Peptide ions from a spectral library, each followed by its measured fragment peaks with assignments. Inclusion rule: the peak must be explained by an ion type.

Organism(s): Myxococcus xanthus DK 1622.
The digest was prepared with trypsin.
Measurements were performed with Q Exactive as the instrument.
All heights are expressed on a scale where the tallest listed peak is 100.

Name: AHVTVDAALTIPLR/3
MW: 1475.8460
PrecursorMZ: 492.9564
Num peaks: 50
110.072 10 immonium H
112.087 3 immonium R-NH3
157.133 6 internal AL-CO
158.092 7 y1-NH3
173.128 6 internal VT-CO
175.119 38 y1
181.108 5 a2
183.112 2 internal VT-H2O
183.149 7 internal IP-CO
185.128 2 internal AL
187.144 23 internal LT-CO
193.132 9 y3++
197.129 10 internal LT-H2O
201.123 6 internal VT
209.103 37 b2
211.144 9 internal IP
215.139 14 internal LT
237.135 6 internal HV
249.674 2 y4++
271.174 5 y2-NH3
288.202 4 y2
308.172 20 b3
312.160 4 b6++
338.181 2 internal HVT
347.681 4 b7++
347.733 4 y6-H2O++
367.246 2 y3-H2O
368.229 23 y3-NH3
383.199 2 b8++
383.250 2 y7-H2O++
385.256 100 y3
391.207 5 b4-H2O
409.219 9 b4
490.277 11 b5-H2O
498.340 34 y4
508.288 5 b5
599.388 86 y5
623.315 22 b6
676.343 8 b7-H2O
694.353 36 b7
694.461 6 y6-H2O
712.471 25 y6
737.391 5 a8
747.385 7 b8-H2O
765.387 44 b8
765.499 2 y7-H2O
783.501 3 y7
878.470 4 b9
951.562 2 y9-H2O
961.503 5 b10-H2O
Est. probability: 99%

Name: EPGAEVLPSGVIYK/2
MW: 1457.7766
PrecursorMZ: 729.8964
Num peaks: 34
102.055 4 a1
129.103 15 y1-H2O
130.086 7 y1-NH3
136.076 10 immonium Y
147.113 13 y1
199.108 21 a2
209.092 32 b2-H2O
226.119 8 internal PGA
242.113 4 internal PSG
258.108 38 internal GAE
266.113 9 b3-H2O
310.179 19 y2
327.166 5 a4
337.151 58 b4-H2O
341.182 27 internal PSGV
355.161 10 b4
357.175 10 internal GAEV
382.222 4 y7++
423.260 18 y3
454.269 27 internal PSGVI
466.194 78 b5-H2O
484.204 3 b5
565.262 20 b6-H2O
579.352 4 y5
583.276 4 b6
617.329 10 internal PSGVIY
666.392 7 y6
696.362 4 b7
763.435 100 y7
876.519 49 y8
975.589 25 y9
1086.611 4 y10-H2O
1104.635 16 y10
1232.682 9 y12
Est. probability: 99%